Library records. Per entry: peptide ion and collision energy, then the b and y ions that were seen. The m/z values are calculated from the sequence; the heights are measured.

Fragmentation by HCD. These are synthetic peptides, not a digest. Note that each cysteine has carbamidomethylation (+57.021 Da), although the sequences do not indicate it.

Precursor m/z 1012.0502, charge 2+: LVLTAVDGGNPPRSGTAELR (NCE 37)
175.12   270 = y_1
213.16   210 = b_2
288.20   420 = y_2
326.24   50 = b_3
427.29   40 = b_4
498.33   40 = b_5
542.30   140 = y_10²⁺
656.34   999 = y_13²⁺
733.38   60 = y_7
849.43   30 = y_17²⁺
905.97   20 = y_18²⁺
1290.72   30 = b_13
1735.90   70 = b_18

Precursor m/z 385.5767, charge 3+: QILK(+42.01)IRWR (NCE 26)
175.12   30 = y_1
259.15   20 = y_3²⁺
315.70   160 = y_4²⁺
361.20   30 = y_2
400.75   460 = y_5²⁺
457.29   999 = y_6²⁺
490.81   10 = b_7²⁺
513.83   90 = y_7²⁺

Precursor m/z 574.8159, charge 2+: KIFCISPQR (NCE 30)
175.12   60 = y_1
242.19   80 = b_2
389.25   50 = b_3
400.23   60 = y_3
454.23   40 = y_7²⁺
487.26   190 = y_4
510.77   10 = y_8²⁺
549.29   30 = b_4
600.35   170 = y_5
662.37   30 = b_5
749.40   30 = b_6
760.38   270 = y_6
907.45   999 = y_7
1020.53   310 = y_8

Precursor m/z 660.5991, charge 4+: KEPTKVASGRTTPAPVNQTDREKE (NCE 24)
148.06   72 = y_1
258.14   43 = b_2
276.16   29 = y_2
281.15   43 = y_4²⁺
453.22   14 = y_7²⁺
475.60   43 = b_14³⁺
507.95   87 = b_15³⁺
510.24   72 = y_8²⁺
540.97   58 = b_16³⁺
561.30   14 = y_4
578.99   43 = b_17³⁺
584.34   29 = b_5
608.30   43 = y_10²⁺
621.67   43 = b_18³⁺
653.00   29 = y_18³⁺
676.33   29 = y_5
686.02   43 = y_19³⁺
712.90   275 = b_14²⁺
745.73   58 = b_21³⁺
762.40   29 = y_21³⁺
777.37   72 = y_6
788.75   72 = b_22³⁺
794.75   999 = y_22³⁺
810.96   159 = b_16²⁺
831.45   145 = b_23³⁺
837.76   246 = y_23³⁺
867.98   43 = b_17²⁺
905.43   29 = y_7
1019.48   43 = y_8
1040.05   14 = b_20²⁺

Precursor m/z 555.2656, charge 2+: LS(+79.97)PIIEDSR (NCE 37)
175.12   100 = y_1
262.15   769 = y_2
281.09   60 = b_2
377.18   120 = y_3
415.22   50 = y_7²⁺
506.22   330 = y_4
619.30   999 = y_5
732.39   480 = y_6
829.44   260 = y_7

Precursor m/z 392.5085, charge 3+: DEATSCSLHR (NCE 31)
156.59   80 = y_2²⁺
175.12   889 = y_1
245.08   599 = b_2
312.18   589 = y_2
336.67   340 = y_5²⁺
380.18   410 = y_6²⁺
425.26   490 = y_3
430.71   270 = y_7²⁺
512.29   999 = y_4
672.32   699 = y_5
759.36   809 = y_6

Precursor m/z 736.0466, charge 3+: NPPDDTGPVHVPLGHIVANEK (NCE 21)
212.10   272 = b_2
515.73   91 = b_10²⁺
539.31   182 = y_10²⁺
565.27   272 = b_11²⁺
834.47   91 = y_16²⁺
998.02   999 = y_19²⁺
1077.61   272 = y_10

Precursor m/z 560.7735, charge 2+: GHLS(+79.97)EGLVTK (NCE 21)
147.11   200 = y_1
195.09   999 = b_2
248.16   470 = y_2
308.17   330 = b_3
347.23   180 = y_3
460.31   40 = y_4
475.17   80 = b_4
487.72   60 = b_9²⁺
517.33   200 = y_5
532.26   160 = y_9²⁺
604.21   100 = b_5
646.38   160 = y_6
774.32   200 = b_7
813.38   360 = y_7
873.39   320 = b_8
926.46   460 = y_8
974.43   100 = b_9

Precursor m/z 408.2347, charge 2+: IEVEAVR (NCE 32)
175.12   200 = y_1
243.13   310 = b_2
274.19   30 = y_2
345.22   250 = y_3
474.27   300 = y_4
573.34   999 = y_5
702.38   589 = y_6

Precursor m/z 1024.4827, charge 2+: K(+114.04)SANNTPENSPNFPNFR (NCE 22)
175.12   80 = y_1
322.19   50 = y_2
330.18   60 = b_2
401.21   110 = b_3
436.23   30 = y_3
515.26   110 = b_4
533.28   679 = y_4
629.30   150 = b_5
680.35   130 = y_5
730.35   669 = b_6
794.39   30 = y_6
859.90   60 = y_15²⁺
891.45   519 = y_7
956.44   100 = b_8
978.48   280 = y_8
1070.49   190 = b_9
1092.52   120 = y_9
1157.52   330 = b_10
1221.56   40 = y_10
1318.62   999 = y_11
1368.61   70 = b_12
1419.67   180 = y_12
1515.68   320 = b_13
1533.71   110 = y_13
1647.75   90 = y_14
1718.79   60 = y_15
1805.82   40 = y_16